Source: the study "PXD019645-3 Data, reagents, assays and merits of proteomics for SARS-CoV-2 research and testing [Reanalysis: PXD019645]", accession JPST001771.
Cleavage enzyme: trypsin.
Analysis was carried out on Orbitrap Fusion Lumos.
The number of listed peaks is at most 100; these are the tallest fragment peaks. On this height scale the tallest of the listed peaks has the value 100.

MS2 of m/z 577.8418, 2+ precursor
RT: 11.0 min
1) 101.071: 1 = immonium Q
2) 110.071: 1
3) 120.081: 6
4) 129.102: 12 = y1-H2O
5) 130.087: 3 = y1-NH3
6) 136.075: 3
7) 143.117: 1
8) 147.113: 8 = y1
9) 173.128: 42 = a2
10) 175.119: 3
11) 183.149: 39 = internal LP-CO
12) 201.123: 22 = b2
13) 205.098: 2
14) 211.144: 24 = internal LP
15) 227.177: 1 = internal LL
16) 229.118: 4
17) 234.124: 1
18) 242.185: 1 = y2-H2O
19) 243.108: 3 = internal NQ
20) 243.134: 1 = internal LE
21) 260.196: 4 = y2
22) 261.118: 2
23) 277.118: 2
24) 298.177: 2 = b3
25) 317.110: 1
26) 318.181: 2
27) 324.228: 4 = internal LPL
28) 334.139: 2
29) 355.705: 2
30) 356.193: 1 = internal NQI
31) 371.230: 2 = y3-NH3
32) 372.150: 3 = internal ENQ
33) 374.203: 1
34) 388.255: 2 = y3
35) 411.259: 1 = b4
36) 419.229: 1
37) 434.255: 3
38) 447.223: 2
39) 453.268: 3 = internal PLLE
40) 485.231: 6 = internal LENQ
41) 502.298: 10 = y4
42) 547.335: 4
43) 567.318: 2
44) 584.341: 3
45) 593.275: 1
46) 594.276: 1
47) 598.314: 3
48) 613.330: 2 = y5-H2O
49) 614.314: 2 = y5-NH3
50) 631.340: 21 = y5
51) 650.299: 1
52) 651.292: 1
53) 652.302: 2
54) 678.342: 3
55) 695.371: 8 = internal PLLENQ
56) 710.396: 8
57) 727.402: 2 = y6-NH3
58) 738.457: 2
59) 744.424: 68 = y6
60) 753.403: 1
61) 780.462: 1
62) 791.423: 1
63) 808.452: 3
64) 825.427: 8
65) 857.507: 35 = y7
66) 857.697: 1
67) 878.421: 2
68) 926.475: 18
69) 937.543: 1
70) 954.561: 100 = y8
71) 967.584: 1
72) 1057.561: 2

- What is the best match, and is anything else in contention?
  1. SLPLLENQIK [0.99]

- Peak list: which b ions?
  b2, b3 and b4.